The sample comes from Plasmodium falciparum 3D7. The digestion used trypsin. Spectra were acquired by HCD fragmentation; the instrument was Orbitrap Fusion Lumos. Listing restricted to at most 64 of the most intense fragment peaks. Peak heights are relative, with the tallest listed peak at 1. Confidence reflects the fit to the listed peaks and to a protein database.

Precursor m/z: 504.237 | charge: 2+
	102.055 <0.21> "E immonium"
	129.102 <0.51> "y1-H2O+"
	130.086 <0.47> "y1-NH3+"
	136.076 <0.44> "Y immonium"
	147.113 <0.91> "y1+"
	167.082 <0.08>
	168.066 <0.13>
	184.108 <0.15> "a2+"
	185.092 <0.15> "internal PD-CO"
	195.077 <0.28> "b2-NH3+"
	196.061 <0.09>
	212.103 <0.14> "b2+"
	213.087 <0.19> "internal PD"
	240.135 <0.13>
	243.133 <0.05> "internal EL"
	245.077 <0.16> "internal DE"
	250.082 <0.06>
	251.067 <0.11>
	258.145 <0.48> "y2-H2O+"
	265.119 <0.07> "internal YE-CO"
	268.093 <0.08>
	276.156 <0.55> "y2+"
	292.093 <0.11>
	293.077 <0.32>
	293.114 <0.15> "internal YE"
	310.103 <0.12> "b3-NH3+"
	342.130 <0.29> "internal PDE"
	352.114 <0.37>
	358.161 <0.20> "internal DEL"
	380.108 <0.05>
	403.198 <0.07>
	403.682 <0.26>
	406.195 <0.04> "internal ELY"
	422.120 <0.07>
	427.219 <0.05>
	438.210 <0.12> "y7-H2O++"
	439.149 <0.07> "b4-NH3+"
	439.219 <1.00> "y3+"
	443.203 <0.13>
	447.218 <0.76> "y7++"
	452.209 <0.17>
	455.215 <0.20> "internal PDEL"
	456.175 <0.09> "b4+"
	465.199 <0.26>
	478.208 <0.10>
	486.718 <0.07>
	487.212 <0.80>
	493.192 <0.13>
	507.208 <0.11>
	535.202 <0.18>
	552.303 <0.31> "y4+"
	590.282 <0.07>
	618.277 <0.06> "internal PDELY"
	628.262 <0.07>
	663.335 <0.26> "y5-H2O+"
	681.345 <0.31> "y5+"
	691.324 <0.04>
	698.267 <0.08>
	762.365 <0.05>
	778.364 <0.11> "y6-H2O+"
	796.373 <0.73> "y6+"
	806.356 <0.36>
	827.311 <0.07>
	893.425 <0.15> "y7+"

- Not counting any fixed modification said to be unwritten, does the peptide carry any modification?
  No, none to report.

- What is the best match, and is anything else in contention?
  NPDELYEK
Certainty: 99%

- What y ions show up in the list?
  y1, y2, y3, y4, y5, y6 and y7.

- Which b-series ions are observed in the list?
  b2 and b4.

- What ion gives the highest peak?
  You are looking at y3+ at m/z 439.219, which corresponds to the last 3 residues (YEK), charge 1+.

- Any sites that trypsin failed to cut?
  Zero missed sites.